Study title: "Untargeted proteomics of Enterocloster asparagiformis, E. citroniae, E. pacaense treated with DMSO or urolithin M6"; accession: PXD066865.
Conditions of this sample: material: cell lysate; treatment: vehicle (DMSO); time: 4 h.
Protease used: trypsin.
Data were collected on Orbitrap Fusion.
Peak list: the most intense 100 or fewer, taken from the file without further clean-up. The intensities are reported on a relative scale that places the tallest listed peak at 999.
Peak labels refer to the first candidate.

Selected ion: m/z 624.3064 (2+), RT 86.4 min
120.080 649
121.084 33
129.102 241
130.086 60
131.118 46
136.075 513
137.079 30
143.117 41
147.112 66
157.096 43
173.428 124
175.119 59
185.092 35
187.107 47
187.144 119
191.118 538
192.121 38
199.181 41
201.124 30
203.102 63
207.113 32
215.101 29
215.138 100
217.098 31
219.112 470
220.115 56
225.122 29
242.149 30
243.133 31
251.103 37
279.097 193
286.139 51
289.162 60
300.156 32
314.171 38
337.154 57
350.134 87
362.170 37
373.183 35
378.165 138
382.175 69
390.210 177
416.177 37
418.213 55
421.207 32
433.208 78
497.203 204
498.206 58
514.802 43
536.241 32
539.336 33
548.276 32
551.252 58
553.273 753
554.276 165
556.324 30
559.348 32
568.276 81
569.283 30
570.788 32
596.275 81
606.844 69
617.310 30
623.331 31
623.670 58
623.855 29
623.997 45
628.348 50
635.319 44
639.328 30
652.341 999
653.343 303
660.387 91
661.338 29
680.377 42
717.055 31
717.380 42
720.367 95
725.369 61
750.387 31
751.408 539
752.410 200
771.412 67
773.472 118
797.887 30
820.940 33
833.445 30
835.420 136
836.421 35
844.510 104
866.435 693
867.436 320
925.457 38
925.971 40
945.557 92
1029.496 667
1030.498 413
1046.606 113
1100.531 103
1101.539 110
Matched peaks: 175.119 is y1, 289.162 is y2, 390.210 is y3, 553.273 is y4, 652.341 is y5, 751.408 is y6, 866.435 is y7, 1029.496 is y8, 1100.531 is y9, 219.112 is b2, 382.175 is b3, 497.203 is b4, 596.275 is b5, 373.183 is y3-NH3, 536.241 is y4-NH3, 635.319 is y5-NH3, 191.118 is a2, 568.276 is a5, 187.107 is DV-CO internal, 215.101 is DV internal, 251.103 is YD-CO internal, 279.097 is YD internal, 314.171 is DVV internal, 350.134 is AYD internal, 378.165 is YDV internal, 120.080 is imm(F), 136.075 is imm(Y), 121.084 is imm(F) 13C, 137.079 is imm(Y) 13C, 192.121 is a2 13C, 220.115 is b2 13C, 498.206 is b4 13C, 554.276 is y4 13C, 569.283 is a5 13C, 653.343 is y5 13C, 752.410 is y6 13C, 867.436 is y7 13C, 1030.498 is y8 13C, 1101.539 is y9 13C
Peptide candidates: {"FAYDVVYTNR": "very high"}
Mods: none; Elemental formula: C58H82N14O17; Calculated monoisotopic mass: 1246.5982 Da; Error: +0.0 ppm; Bonds covered: 9 of 9; Stretches of unproven order: none
Further peaks fit a co-eluting peptide: TTTTALTGEILK/2 at m/z 624.86, with 147.112 is y1, 203.102 is b2, 559.348 is y5, 773.472 is y7, 844.510 is y8, 945.557 is y9, 1046.606 is y10